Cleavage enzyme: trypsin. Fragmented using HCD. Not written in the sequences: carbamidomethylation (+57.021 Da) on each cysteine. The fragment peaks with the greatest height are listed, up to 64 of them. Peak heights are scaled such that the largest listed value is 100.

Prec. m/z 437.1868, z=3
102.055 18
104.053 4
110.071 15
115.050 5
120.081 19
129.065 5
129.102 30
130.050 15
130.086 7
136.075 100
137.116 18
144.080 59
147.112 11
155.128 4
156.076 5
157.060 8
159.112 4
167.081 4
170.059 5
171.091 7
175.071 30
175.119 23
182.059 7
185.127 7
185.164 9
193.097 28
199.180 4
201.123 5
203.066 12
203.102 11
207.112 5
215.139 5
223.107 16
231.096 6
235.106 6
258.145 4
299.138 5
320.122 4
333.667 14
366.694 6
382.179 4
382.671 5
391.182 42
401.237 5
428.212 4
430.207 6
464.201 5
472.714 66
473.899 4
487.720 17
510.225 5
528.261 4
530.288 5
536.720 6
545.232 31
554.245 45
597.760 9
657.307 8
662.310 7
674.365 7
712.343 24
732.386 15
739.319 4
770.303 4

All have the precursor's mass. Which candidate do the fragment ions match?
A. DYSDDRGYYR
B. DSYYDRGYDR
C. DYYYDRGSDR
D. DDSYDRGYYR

DSYYDRGYDR, choice B.

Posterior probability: 99%
Assigned peaks: [(136.075, "immonium Y"), (472.714, "y7++"), (554.245, "y8++"), (391.182, "y6++"), (175.071, "a2"), (175.119, "y1"), (333.667, "y5++"), (203.066, "b2"), (597.760, "y9++"), (464.201, "y7-NH3++"), (510.225, "y4"), (382.671, "y6-NH3++"), (382.179, "y6-H2O++")]